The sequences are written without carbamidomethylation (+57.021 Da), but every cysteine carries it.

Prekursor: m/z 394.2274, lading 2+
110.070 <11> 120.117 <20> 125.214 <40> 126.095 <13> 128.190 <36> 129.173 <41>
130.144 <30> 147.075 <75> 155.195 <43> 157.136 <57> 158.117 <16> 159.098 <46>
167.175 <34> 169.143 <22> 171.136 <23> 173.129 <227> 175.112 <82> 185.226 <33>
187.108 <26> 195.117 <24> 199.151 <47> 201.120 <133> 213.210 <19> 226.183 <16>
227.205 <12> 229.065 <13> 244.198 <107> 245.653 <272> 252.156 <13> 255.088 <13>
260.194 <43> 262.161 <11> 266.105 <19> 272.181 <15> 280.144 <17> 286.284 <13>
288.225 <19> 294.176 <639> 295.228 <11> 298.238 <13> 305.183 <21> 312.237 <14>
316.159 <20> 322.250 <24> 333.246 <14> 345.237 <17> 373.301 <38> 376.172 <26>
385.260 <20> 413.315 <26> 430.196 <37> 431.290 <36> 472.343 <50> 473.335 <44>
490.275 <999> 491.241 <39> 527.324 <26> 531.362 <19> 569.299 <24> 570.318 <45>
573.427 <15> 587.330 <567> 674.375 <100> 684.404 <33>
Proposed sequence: LSPPAFR (prob. 35%); alternatively none of these (prob. 65%)
Measured neutral mass: 786.440 Da
Fragment ions:
110.070 <11>(unknown) 120.117 <20>(unknown) 125.214 <40>(unknown) 126.095 <13>(unknown) 128.190 <36>(unknown) 129.173 <41>(unknown)
130.144 <30>(unknown) 147.075 <75>(unknown) 155.195 <43>(unknown) 157.136 <57>(unknown) 158.117 <16>(unknown) 159.098 <46>(unknown)
167.175 <34>(unknown) 169.143 <22>(unknown) 171.136 <23>(unknown) 173.129 <227>(a2) 175.112 <82>(unknown) 185.226 <33>(unknown)
187.108 <26>(unknown) 195.117 <24>(unknown) 199.151 <47>(unknown) 201.120 <133>(b2) 213.210 <19>(unknown) 226.183 <16>(unknown)
227.205 <12>(unknown) 229.065 <13>(unknown) 244.198 <107>(unknown) 245.653 <272>(unknown) 252.156 <13>(unknown) 255.088 <13>(unknown)
260.194 <43>(unknown) 262.161 <11>(unknown) 266.105 <19>(unknown) 272.181 <15>(unknown) 280.144 <17>(unknown) 286.284 <13>(unknown)
288.225 <19>(unknown) 294.176 <639>(y5^2) 295.228 <11>(unknown) 298.238 <13>(unknown) 305.183 <21>(unknown) 312.237 <14>(unknown)
316.159 <20>(unknown) 322.250 <24>(unknown) 333.246 <14>(unknown) 345.237 <17>(unknown) 373.301 <38>(unknown) 376.172 <26>(unknown)
385.260 <20>(unknown) 413.315 <26>(unknown) 430.196 <37>(unknown) 431.290 <36>(unknown) 472.343 <50>(unknown) 473.335 <44>(unknown)
490.275 <999>(y4) 491.241 <39>(unknown) 527.324 <26>(unknown) 531.362 <19>(unknown) 569.299 <24>(unknown) 570.318 <45>(y5-NH3)
573.427 <15>(unknown) 587.330 <567>(y5) 674.375 <100>(y6) 684.404 <33>(unknown)

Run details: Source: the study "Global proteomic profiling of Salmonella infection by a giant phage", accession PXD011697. Sample species: Salmonella phage SPN3US. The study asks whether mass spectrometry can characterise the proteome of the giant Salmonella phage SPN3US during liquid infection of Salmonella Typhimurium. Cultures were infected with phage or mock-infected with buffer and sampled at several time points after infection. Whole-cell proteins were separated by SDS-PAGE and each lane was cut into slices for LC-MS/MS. The sample: material: cells; medium: M9CA medium with glucose. Enzyme: trypsin. Instrument: Orbitrap Fusion Lumos.